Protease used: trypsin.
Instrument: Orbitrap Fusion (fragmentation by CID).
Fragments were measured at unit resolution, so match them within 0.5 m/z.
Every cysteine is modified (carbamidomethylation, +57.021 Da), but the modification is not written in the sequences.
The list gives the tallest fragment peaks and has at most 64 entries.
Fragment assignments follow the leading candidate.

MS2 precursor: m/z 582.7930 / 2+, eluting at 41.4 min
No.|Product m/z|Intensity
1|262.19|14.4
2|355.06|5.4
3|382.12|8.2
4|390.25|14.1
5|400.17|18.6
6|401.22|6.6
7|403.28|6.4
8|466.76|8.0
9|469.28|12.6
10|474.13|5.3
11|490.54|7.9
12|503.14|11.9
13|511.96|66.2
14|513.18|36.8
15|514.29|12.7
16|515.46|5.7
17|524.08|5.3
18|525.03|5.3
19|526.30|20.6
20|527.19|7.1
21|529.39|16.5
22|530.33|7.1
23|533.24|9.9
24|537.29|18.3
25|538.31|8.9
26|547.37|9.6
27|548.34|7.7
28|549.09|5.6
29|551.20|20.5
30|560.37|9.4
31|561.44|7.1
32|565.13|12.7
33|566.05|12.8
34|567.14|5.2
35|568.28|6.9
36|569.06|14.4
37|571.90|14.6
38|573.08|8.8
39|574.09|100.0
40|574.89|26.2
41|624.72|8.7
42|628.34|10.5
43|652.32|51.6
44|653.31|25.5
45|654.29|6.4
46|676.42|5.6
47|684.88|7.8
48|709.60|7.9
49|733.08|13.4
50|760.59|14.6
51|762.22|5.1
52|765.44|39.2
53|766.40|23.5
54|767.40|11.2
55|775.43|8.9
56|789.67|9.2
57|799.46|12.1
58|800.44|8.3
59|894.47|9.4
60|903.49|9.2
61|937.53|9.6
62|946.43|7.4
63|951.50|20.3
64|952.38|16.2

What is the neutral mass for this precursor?
It comes to 1163.571 Da, via (m/z − 1.00728) × 2.

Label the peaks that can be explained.
mz,ion
262.19,y2
390.25,y3
537.29,y4
652.32,y5
765.44,y6
894.47,y7
951.50,y8
511.96,y9++
547.37,y10++
400.17,b5
628.34,b7
775.43,b8
903.49,b9
382.12,b5-H2O
574.09,precursor-H2O++
401.22,b5 M+1
653.31,y5 M+1
766.40,y6 M+1

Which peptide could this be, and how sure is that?
#1 AAAGELDFQSR (0.99)

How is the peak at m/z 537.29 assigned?
m/z 537.29: y4, the last 4 residues (FQSR), charge 1+.

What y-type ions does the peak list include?
y2, y3, y4, y5, y6, y7, y8, y9 and y10.